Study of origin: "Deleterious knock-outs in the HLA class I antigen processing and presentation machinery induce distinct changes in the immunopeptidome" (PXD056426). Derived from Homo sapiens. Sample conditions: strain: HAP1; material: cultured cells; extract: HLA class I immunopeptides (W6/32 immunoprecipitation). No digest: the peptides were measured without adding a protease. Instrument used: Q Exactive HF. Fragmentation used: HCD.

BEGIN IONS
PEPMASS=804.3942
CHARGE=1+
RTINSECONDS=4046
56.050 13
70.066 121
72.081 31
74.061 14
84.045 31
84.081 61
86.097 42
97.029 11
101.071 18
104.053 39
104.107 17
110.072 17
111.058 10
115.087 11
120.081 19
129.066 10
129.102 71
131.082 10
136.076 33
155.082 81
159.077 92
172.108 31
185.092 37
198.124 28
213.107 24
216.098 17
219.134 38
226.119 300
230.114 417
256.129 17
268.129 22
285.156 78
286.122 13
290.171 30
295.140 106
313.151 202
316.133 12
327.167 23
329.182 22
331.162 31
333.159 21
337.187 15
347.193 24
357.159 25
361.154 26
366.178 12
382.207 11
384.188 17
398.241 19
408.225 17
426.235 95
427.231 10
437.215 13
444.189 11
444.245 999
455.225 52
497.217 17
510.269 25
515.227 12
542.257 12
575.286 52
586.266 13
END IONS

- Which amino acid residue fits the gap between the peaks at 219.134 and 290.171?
  The difference is 71.037, which corresponds to alanine (A), residue mass 71.037.

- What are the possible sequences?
  1) SAAMPGASL (confidence 0.99)

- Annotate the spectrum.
  444.245	y5
230.114	b3
226.119	internal-PGA
313.151	internal-PGAS
70.066	imm. P
426.235	y5-H2O
159.077	b2
155.082	internal-PG
575.286	y6
86.097	imm. L/I
104.053	imm. M
219.134	y2
290.171	y3
361.154	b4
357.159	internal-AMPG
347.193	y4
329.182	y4-H2O
333.159	a4
101.071	internal-GA-CO
216.098	internal-GAS
497.217	b6-H2O
286.122	internal-MPG
586.266	b7
515.227	b6
129.066	internal-GA
131.082	a2

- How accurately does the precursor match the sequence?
  The calculated m/z comes out at 804.3920, for an error of +2.7 ppm.

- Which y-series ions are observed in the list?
  y2, y3, y4, y5 and y6.

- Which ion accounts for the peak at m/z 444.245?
  m/z 444.245 represents y5, namely the last 5 residues (PGASL), charge 1+.